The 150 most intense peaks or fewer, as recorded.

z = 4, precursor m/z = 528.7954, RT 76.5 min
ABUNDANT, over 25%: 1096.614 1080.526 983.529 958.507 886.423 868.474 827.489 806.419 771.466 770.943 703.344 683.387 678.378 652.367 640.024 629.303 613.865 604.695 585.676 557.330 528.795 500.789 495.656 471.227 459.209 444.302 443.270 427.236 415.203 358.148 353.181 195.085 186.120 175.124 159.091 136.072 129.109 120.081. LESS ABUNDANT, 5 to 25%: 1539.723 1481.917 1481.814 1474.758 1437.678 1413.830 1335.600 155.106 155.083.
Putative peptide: GHYTIGKEIIDNVLDRIR
Confidence in the match: very strong, 99%
Mass error: +1.8 ppm
Intensity explained: 51%
Backbone bonds with an ion: 11 of 17
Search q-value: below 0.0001
Precursor neutral mass: 2111.152 Da
Residues whose order the peaks leave open: G1-H2, N12-D15, R16-R18
Fragment ions: 444.302 is y3 +RIR, 443.270 is y7++, 500.789 is y8++ +D, 557.330 is y9++ +I, 613.865 is y10++ +I, 678.378 is y11++ +E, 770.943 is y13++ +GK, 827.489 is y14++ +I, 585.676 is y15+++ +T, 640.024 is y16+++ +Y, 195.085 is b2 +GH, 358.148 is b3 +Y, 629.303 is b6 +TIG, 886.423 is b8 +KE, 983.529 is y8-NH3, 1096.614 is y9-NH3, 528.795 is parent++++

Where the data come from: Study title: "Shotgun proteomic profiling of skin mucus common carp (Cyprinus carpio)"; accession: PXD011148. Origin (species): Cyprinus carpio. The sample: material: skin mucus; treatment: Ichthyophthirius multifiliis exposure by cohabitation; time: 9 days post-exposure; group: exposed 9 days. The digest was prepared with trypsin. Data were collected on TripleTOF 5600.